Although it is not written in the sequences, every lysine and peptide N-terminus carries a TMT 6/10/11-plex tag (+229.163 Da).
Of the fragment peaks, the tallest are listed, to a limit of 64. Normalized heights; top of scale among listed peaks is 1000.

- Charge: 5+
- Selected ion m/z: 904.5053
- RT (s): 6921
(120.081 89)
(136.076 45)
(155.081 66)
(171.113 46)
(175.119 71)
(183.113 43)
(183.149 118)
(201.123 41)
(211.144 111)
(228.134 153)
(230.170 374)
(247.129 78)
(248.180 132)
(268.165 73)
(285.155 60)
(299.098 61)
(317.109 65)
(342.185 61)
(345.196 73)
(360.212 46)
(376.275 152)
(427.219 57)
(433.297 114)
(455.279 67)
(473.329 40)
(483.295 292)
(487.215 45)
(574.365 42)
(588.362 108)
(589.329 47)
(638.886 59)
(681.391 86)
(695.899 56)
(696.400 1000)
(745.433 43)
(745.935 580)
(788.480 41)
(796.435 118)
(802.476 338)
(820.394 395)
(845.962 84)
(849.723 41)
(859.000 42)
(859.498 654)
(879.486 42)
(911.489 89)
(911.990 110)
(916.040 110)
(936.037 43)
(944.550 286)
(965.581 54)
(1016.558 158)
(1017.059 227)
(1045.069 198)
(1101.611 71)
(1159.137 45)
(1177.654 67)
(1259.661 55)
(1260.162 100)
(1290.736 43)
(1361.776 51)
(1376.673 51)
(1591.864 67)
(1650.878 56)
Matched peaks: imm(Y) = 136.076, GP internal = 155.081, IG internal = 171.113, y1 = 175.119, VT-H2O internal = 183.113, PI-CO internal = 183.149, VT internal = 201.123, PI internal = 211.144, IN internal = 228.134, whole tag = 230.170, LGP internal = 268.165, NIG internal = 285.155, GGSD internal = 317.109, PLM internal = 342.185, PITD internal = 427.219, b5^2 = 483.295, b7^2 = 588.362, y9^2 = 589.329, b8^2 = 638.886, y11^2 = 681.391, b9^2 = 696.400, b10^2 = 745.935, y13^2 = 796.435, b11^2 = 802.476, y8 = 820.394, y14^2 = 845.962, b12^2 = 859.498, y15^2 = 911.489, y15^2 isotope = 911.990, b13^2 = 916.040, b14-NH3^2 = 936.037, b14^2 = 944.550, b5 = 965.581, y17^2 = 1016.558, y17^2 isotope = 1017.059, y18^2 = 1045.069, b19^2 = 1159.137, y9 = 1177.654, y23^2 = 1259.661, y23^2 isotope = 1260.162, y10 = 1290.736, y11 = 1361.776, y13 = 1591.864
Candidate peptides: {"GYTGKPITDVINIGIGGSDLGPLMVTEALKPYSSGGPR": "highly likely"}
Modified residues: only the fixed ones; Monoisotopic mass: 4517.4812 Da; Precursor mass error: +2.0 ppm; Bond coverage: 21 of 37; Measured neutral mass: 4517.490 Da; Order not fixed by the main ion series: G1-K5, P6-I7, G16-D19, P22-L23, T26-E27, P31-P37

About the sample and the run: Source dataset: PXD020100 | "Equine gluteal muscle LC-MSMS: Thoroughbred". organism=Equus caballus. The study asks which muscle proteins and pathways underlie susceptibility to recurrent exertional rhabdomyolysis in Thoroughbred racehorses. Gluteus medius biopsies from race-trained mares taken after exercise were compared between healthy controls and RER-susceptible horses (between episodes) by TMT-labelled quantitative proteomics; dantrolene-treated susceptible horses were studied by RNA-seq. The single deposited run is a merged TMT11 multiplex containing all samples. Snap-frozen gluteus medius lysed in RIPA with protease inhibitors, FASP trypsin digestion, TMT11 labelling, fractionation, 125 min PepMap RSLC nanoLC, Q Exactive HF-X, top-20 HCD (120k MS1, 45k MS2). Sample conditions: strain: Thoroughbred; material: gluteus medius muscle; mixed groups: 5 RER-susceptible and 5 control horses in one TMT11 multiplex. Proteolytic enzyme: trypsin.